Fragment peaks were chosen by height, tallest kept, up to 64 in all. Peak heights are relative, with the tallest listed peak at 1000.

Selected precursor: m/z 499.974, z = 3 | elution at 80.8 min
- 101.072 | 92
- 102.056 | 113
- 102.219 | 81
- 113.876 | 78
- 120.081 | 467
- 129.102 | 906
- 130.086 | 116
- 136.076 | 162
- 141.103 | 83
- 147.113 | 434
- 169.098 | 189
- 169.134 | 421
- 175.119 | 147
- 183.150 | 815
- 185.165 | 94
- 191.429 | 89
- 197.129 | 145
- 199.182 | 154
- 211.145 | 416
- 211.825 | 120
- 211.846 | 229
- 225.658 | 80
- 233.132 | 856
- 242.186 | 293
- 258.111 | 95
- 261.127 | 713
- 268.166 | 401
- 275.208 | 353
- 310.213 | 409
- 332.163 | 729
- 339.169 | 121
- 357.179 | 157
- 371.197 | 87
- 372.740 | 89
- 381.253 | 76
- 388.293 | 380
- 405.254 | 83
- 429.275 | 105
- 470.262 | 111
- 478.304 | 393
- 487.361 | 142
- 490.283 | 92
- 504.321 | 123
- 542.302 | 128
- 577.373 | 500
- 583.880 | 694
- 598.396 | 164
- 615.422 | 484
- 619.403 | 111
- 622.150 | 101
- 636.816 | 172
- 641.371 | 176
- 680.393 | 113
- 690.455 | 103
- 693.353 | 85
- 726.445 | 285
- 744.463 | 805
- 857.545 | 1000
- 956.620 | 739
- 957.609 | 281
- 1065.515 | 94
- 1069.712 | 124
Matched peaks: 147.113 y1 +K | 275.208 y2 +K | 388.293 y3 +L | 487.361 y4 +V | 615.422 y5 +Q | 744.463 y6 +E | 372.740 y6^2 | 857.545 y7 +L | 429.275 y7^2 | 956.620 y8 +V | 583.880 y10^2 +PI | 619.403 y11^2 +A | 261.127 b2 +M(ox)L | 332.163 b3 +A | 542.302 b5 +PI | 641.371 b6 +V | 129.102 y1-H2O | 130.086 y1-NH3 | 598.396 y5-NH3 | 726.445 y6-H2O | 197.129 b2-CH4SO | 268.166 b3-CH4SO | 478.304 b5-CH4SO | 577.373 b6-CH4SO | 690.455 b7-CH4SO | 233.132 a2 | 141.103 internal AP-CO | 169.098 internal AP | 183.150 internal PI-CO | 211.145 internal PI | 242.186 internal LK | 258.111 internal EQ | 310.213 internal PIV | 339.169 internal EQV-H2O | 357.179 internal EQV | 371.197 internal LEQ | 381.253 internal APIV | 470.262 internal VLEQ | 101.072 immonium Q | 102.056 immonium E
Likeliest peptide: M(ox)LAPIVLEQVLKK 0.99
Molecular formula: C69H124N16O18S
Bonds covered: 10 of 12
Species: Clostridioides difficile
Measured neutral mass: 1496.900 Da
Order taken from the database: M1-L2, P4-I5

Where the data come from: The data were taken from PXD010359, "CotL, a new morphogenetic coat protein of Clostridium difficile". Organism: Clostridioides difficile 630. Sample details: strain: 630; material: spores; extract: total spore proteins, urea 8 M. Digestion: trypsin. Acquisition details: instrument Q Exactive HF, fragmentation HCD.